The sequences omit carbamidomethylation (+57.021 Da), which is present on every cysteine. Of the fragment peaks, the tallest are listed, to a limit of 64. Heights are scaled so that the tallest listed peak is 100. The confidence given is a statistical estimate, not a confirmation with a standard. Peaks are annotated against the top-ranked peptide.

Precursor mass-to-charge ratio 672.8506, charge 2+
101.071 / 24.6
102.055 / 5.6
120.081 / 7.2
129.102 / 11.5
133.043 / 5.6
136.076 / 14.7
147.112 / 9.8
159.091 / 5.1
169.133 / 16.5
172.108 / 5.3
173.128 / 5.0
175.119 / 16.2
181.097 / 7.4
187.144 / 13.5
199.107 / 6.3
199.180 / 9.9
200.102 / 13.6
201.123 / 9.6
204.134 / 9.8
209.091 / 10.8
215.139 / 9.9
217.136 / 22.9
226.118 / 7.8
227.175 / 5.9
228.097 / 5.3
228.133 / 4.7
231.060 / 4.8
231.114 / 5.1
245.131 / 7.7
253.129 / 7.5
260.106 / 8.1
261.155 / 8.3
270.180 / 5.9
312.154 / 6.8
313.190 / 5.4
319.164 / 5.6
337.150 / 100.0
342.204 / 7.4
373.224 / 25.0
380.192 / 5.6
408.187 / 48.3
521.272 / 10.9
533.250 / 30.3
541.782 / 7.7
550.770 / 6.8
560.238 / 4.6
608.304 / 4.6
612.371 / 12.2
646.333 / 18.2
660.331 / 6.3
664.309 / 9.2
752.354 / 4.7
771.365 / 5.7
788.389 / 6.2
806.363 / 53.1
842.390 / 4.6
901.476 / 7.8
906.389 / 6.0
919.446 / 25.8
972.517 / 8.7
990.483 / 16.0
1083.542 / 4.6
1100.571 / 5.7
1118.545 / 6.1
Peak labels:
101.071: Q immonium
129.102: y1-H2O
147.112: y1
204.134: y2
217.136: a2
245.131: b2
319.164: y3
541.782: y10-H2O 2+
660.331: y6
771.365: y7-NH3
788.389: y7
901.476: y8
972.517: y9
1083.542: y10-NH3
1100.571: y10
Best hit: IMQALQNNLDGK
Match confidence: 90%
Mods: none; Chemical formula: C56H97N17O19S; Calculated mass: 1343.6867 Da; Mass error: -0.1 ppm; Matched intensity: 18%; Bonds covered: 8 of 11; Stretches of unproven order: I1-M2, N7-L9
Likely co-fragmented peptide: EPQALCICPTR/2 at m/z 672.82, with y1 175.119, y4 533.250, y5 646.333, y6 806.363, y7 919.446, y8 990.483, y9 1118.545

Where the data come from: Material from Arabidopsis thaliana was analysed. The study looks for proteins that interact with QQS in Arabidopsis anthers at flower stages 12-15. Anthers from plants overexpressing tagged QQS (35S:QQS-Flag or 35S:QQS-GFP) and from wild type were immunoprecipitated with anti-FLAG or anti-GFP and analysed by MS. Wild type serves as the background control for each tag. Conditions of this sample: material: anthers; time: flower stage 12-15; genotype: QQS overexpression (35S:QQS-GFP); extract: anti-GFP immunoprecipitation. Digestion: trypsin. How were the spectra acquired? On LTQ, using HCD.